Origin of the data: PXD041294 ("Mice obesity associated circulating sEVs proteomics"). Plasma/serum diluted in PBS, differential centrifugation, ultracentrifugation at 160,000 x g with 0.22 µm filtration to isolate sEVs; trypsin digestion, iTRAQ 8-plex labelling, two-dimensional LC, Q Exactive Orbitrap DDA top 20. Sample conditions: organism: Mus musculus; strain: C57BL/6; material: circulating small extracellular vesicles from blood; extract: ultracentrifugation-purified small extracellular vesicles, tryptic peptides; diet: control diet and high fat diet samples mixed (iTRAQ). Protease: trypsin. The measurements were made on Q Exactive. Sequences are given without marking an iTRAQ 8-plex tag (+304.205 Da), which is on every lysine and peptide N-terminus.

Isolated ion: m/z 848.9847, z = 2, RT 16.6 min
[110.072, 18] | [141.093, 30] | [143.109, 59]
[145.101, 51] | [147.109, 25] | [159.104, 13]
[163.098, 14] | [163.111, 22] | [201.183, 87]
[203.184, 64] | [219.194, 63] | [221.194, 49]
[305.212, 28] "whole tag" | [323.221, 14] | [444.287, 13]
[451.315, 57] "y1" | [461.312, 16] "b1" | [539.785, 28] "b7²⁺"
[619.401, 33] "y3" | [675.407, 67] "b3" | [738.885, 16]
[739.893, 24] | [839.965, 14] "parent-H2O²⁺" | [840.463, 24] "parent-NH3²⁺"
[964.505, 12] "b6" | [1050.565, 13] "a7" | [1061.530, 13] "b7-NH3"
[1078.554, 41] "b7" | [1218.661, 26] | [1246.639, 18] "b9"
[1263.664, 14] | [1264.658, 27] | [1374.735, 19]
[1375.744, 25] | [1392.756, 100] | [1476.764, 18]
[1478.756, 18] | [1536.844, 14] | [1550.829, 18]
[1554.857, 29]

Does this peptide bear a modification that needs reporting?
No modifications to list.

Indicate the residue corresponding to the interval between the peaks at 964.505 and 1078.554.
Observed difference: 114.049. Matching residue: asparagine (N). Residue mass: 114.043.

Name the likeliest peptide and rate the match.
#1 RVDMASNPAK (99%)